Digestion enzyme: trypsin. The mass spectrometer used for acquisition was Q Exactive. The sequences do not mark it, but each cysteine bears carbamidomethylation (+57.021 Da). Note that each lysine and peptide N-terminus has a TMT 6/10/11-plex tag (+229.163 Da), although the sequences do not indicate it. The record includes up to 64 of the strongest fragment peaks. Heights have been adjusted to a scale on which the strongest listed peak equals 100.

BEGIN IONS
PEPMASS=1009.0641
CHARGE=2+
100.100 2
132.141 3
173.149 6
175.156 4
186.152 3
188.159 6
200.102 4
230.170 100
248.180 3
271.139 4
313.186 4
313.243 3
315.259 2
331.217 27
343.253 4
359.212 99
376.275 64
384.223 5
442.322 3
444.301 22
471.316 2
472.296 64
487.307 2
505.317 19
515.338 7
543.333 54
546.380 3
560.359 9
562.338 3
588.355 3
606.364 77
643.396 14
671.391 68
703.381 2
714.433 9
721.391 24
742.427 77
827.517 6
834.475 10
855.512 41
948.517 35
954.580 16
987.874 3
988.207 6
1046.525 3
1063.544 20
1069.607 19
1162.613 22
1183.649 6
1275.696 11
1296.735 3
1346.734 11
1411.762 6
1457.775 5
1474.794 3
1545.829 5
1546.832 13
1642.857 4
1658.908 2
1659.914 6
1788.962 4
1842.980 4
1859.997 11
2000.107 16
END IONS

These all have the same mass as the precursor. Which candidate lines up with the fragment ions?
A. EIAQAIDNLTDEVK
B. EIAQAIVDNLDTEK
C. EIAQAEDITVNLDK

Choice B, EIAQAIVDNLDTEK. The b and y ion matches total 13 for A, 24 for B and 11 for C.

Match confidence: 99%
Marked peaks: 200.10 (AQ internal) | 230.17 (intact tag) | 271.14 (AQA internal) | 313.19 (IAQ internal) | 331.22 (a1+) | 359.21 (b1+) | 376.28 (y1+) | 384.22 (IAQA internal) | 444.30 (a2+) | 472.30 (b2+) | 487.31 (y2-H2O+) | 505.32 (y2+) | 515.34 (a3+) | 543.33 (b3+) | 588.36 (y3-H2O+) | 606.36 (y3+) | 643.40 (a4+) | 671.39 (b4+) | 703.38 (y4-H2O+) | 714.43 (a5+) | 721.39 (y4+) | 742.43 (b5+) | 827.52 (a6+) | 834.48 (y5+) | 855.51 (b6+) | 948.52 (y6+) | 954.58 (b7+) | 1046.53 (y7-NH3+) | 1063.54 (y7+) | 1069.61 (b8+) | 1162.61 (y8+) | 1183.65 (b9+) | 1275.70 (y9+) | 1296.74 (b10+) | 1346.73 (y10+) | 1411.76 (b11+) | 1457.78 (y11-NH3+) | 1474.79 (y11+) | 1545.83 (y12+) | 1658.91 (y13+)